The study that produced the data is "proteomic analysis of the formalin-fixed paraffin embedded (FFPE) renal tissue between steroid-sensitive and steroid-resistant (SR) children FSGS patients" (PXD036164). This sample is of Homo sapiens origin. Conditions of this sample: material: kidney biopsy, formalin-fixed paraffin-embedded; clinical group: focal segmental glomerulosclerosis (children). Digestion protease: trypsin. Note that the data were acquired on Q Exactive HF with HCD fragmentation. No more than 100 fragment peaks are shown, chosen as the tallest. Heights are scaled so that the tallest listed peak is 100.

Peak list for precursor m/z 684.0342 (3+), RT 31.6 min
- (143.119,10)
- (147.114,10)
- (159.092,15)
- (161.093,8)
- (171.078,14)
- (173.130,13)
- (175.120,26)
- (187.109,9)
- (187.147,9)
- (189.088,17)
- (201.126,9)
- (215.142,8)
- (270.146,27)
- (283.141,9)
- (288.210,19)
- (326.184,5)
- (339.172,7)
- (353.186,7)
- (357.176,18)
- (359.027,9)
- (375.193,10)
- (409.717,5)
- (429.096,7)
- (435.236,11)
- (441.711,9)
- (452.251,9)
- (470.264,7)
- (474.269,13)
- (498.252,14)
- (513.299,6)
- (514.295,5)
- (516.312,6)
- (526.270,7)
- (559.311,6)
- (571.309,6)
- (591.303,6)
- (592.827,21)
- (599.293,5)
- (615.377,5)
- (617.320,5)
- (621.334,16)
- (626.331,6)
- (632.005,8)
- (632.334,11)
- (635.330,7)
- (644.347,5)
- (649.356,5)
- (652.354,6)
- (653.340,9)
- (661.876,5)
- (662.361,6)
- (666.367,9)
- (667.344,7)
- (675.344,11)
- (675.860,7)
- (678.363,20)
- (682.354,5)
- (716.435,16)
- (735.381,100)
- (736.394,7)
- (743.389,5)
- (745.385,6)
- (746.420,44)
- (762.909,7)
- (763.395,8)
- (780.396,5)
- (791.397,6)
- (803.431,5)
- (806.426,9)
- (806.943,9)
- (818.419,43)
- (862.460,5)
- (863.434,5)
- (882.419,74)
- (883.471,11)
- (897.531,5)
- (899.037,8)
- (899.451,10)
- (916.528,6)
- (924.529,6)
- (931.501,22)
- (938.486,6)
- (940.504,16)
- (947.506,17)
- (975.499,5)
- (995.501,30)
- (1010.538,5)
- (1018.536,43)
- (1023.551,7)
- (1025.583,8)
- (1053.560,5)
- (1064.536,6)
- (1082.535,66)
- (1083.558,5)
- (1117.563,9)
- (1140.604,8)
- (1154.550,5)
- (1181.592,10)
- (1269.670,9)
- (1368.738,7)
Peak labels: 746.420: y(6) | 175.120: y(1) | 678.363: prec-NH3(3+) | 947.506: y(18)(2+) | 940.504: y(8) | 632.334: y(5)-NH3 | 883.471: y(7) | 435.236: y(3) | 806.426: y(15)(2+) | 1269.670: y(11) | 632.005: y(18)(3+) | 1140.604: y(10) | 763.395: b(8)-H2O | 762.909: y(14)(2+) | 675.860: y(12)-H2O(2+) | 635.330: y(11)(2+) | 526.270: b(5) | 1368.738: y(12) | 626.331: y(11)-H2O(2+) | 938.486: b(18)(2+) | 649.356: y(5) | 682.354: b(7)
Top candidate: (+57.02)-VPGQSGVVESIGHPTLPYR
Confidence: 85%
Other candidates: another sequence or form (15%)
Elemental formula: C91H144N26O28; Matched intensity: 21%; Bonds covered: 12 of 18; Species: Homo sapiens